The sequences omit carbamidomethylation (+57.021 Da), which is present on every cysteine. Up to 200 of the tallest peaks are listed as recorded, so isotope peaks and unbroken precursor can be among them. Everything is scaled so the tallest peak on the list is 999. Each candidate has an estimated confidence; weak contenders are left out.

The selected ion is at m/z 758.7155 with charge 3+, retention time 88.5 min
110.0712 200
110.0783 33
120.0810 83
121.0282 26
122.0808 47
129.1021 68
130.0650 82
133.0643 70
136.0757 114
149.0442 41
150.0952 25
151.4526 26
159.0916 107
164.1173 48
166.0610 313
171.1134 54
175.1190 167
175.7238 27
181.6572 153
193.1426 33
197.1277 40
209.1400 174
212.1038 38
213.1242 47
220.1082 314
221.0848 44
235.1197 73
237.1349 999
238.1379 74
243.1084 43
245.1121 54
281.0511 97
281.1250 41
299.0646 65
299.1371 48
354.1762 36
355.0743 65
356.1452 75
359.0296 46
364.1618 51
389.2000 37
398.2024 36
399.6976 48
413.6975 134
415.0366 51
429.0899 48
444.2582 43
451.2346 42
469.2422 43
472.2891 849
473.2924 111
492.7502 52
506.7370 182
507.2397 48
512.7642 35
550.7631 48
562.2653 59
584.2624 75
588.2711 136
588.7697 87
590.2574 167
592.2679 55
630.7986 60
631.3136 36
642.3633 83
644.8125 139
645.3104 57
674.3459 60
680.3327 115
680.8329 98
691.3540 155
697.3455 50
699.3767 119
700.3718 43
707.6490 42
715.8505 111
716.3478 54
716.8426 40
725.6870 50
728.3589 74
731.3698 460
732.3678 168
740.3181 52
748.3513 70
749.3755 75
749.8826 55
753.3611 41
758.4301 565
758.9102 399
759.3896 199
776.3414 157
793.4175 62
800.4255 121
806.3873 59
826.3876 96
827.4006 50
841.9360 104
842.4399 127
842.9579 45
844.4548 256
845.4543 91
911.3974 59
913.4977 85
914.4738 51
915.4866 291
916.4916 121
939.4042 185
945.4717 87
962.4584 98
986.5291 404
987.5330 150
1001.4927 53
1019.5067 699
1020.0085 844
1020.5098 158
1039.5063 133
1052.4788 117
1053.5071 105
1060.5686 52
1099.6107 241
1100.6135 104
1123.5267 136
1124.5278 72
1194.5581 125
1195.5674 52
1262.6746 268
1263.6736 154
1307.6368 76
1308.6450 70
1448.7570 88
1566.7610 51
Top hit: VHPEEPHWYLAAIGSDPTVR (99%)
Monoisotopic mass: 2273.1229 Da | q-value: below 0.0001
Annotated peaks:
110.0712	immonium H
136.0757	immonium Y
159.0916	immonium W
171.1134	int(IG)
175.1190	y1
209.1400	a2
235.1197	int(HP)
237.1349	b2
238.1379	b2 iso1
356.1452	int(PEE)
364.1618	int(HPE)
413.6975	b7^2
472.2891	y4
473.2924	y4 iso1
506.7370	b8^2
507.2397	b8^2 iso1
584.2624	int(PHWY)
588.2711	b9^2
588.7697	b9^2 iso1
590.2574	int(PEEPH)
592.2679	b5
644.8125	b10^2
645.3104	b10^2 iso1
674.3459	y6
680.3327	b11^2
680.8329	b11^2 iso1
697.3455	int(PHWYL)
715.8505	b12^2
716.3478	b12^2 iso1
731.3698	y7
732.3678	y7 iso1
776.3414	int(PEEPHW)
793.4175	y14^2
826.3876	b7
841.9360	y15^2
842.4399	y15^2 iso1
844.4548	y8
845.4543	y8 iso1
915.4866	y9
916.4916	y9 iso1
962.4584	y17-NH3^2
986.5291	y10
987.5330	y10 iso1
1019.5067	y18^2
1020.0085	y18^2 iso1
1020.5098	y18^2 iso2
1099.6107	y11
1100.6135	y11 iso1
1262.6746	y12
1263.6736	y12 iso1
1448.7570	y13

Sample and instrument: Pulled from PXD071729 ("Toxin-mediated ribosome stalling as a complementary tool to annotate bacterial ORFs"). The sample comes from Mycobacterium tuberculosis H37Rv. Protease: trypsin. The instrument was Orbitrap Eclipse.